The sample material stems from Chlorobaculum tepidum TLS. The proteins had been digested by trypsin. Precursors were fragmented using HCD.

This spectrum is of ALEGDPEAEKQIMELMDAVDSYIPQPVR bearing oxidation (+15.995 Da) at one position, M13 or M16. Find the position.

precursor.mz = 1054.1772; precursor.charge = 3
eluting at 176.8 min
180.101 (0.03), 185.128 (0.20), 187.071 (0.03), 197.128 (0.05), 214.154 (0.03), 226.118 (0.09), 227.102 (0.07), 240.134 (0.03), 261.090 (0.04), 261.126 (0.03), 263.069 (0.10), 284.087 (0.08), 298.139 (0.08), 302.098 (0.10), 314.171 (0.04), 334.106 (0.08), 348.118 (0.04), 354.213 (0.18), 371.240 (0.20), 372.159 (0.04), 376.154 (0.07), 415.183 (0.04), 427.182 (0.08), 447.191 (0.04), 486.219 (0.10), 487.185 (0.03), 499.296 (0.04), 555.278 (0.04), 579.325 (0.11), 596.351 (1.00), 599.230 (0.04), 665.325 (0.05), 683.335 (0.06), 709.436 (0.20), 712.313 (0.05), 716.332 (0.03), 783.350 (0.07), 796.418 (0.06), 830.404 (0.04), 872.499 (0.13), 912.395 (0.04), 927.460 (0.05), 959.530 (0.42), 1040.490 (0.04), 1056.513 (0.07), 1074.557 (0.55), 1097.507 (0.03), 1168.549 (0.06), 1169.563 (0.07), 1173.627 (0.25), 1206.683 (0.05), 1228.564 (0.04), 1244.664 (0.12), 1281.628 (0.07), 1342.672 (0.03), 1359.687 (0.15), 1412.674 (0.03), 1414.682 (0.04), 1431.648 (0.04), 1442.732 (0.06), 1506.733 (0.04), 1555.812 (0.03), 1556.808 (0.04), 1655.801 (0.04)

Evidence: b13 at 1412.674 and y13 at 1506.733. Fits M16. Does not fit M13. The answer is M16, corresponding to ALEGDPEAEKQIMELM[Oxidation]DAVDSYIPQPVR.

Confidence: very likely, 95%
Fragment annotation: 185.13 b2 | 187.07 internal-EG | 197.13 internal-PV | 226.12 internal-PQ | 227.10 internal-PE | 261.09 internal-ME | 261.13 internal-LM[Oxidation] | 263.07 internal-M[Oxidation]D | 284.09 internal-EGD-H2O | 298.14 internal-PEA | 302.10 internal-EGD | 314.17 b3 | 334.11 internal-M[Oxidation]DA | 354.21 y3-NH3 | 371.24 y3 | 376.15 internal-LM[Oxidation]D | 415.18 internal-LEGD | 427.18 internal-PEAE | 447.19 internal-LM[Oxidation]DA | 486.22 b5 | 499.30 y4 | 555.28 internal-PEAEK | 579.33 y5-NH3 | 596.35 y5 | 683.34 internal-PEAEKQ | 709.44 y6 | 712.31 b7 | 783.35 b8 | 872.50 y7 | 912.40 b9 | 959.53 y8 | 1040.49 b10 | 1074.56 y9 | 1168.55 b11 | 1173.63 y10 | 1244.66 y11 | 1281.63 b12 | 1342.67 y12-NH3 | 1359.69 y12 | 1412.67 b13 | 1442.73 y13-CH4SO | 1506.73 y13 | 1555.81 y14-CH4SO | 1556.81 y14-CH4SO M+1